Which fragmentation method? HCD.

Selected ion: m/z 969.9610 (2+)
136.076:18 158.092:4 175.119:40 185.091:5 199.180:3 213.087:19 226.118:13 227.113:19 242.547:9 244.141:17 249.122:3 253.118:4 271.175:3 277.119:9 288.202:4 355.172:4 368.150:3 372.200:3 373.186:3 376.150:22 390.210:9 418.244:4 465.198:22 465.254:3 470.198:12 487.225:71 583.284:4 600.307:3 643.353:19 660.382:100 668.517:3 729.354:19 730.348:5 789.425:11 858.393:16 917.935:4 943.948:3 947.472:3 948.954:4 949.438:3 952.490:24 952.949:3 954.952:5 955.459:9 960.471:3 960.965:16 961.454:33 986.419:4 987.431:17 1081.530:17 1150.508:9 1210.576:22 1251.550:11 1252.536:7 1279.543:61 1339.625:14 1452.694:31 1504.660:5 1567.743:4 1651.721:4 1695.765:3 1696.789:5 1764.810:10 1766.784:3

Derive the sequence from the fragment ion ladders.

At charge 2+, a precursor m/z of 969.9610 gives a neutral mass of 1937.907 Da.

y series, read from the C-terminus, beginning at water plus a proton (19.018):
y1 175.119: +156.101 = R
y2 288.202: +113.083 = L/I
y? 660.382: +372.180 = a gap of unknown composition
y? 789.425: +129.043 = E
y? 952.490: +163.065 = Y
y? 1081.530: +129.040 = E
y? 1210.576: +129.046 = E
y? 1339.625: +129.049 = E
y? 1452.694: +113.069 = L/I
y? 1695.765: +243.071 = a mass that would fit D + Q, or E + N
Last y ion to whole peptide (MH+): 243.15 = a mass that would fit R + S

b-ion ladder, read starting at the N-terminus, from a single proton (1.007):
b2 244.141: +243.134 = a mass that would fit D + K, or R + S
b3 372.200: +128.059 = Q
b4 487.225: +115.025 = D
b5 600.307: +113.082 = L/I
b6 729.354: +129.047 = E
b7 858.393: +129.039 = E
b8 987.431: +129.038 = E
b9 1150.508: +163.077 = Y
b10 1279.543: +129.035 = E
b12 1504.660: +225.117 = a mass that would fit P + Q
b13 1651.721: +147.061 = F
b14 1764.810: +113.089 = L/I
MH+ less water exceeds the last b ion by 156.09, corresponding to R

From these steps alone: [243.134]QDLEEEYE[225.117]FLR. Read L as L or I.

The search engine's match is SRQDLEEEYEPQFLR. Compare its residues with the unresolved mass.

243.134 = SR (calculated 243.133)
225.117 = PQ (calculated 225.111)
Total: 1937.912 Da calculated, 1937.907 Da from the precursor.

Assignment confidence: 0.99
Matched peaks:
136.076 immonium Y
158.092 y1-NH3
175.119 y1
226.118 int. PQ
227.113 b2-NH3
244.141 b2
271.175 y2-NH3
288.202 y2
355.172 b3-NH3
372.200 b3
373.186 int. PQF
418.244 y3-NH3
470.198 b4-NH3
487.225 b4
583.284 b5-NH3
600.307 b5
643.353 y5-NH3
660.382 y5
729.354 b6
789.425 y6
858.393 b7
917.935 y14-NH3 2+
952.490 y7
960.965 precursor-H2O 2+
961.454 precursor-NH3 2+
987.431 b8
1081.530 y8
1150.508 b9
1210.576 y9
1251.550 a10
1279.543 b10
1339.625 y10
1452.694 y11
1504.660 b12
1567.743 y12
1651.721 b13
1695.765 y13
1764.810 b14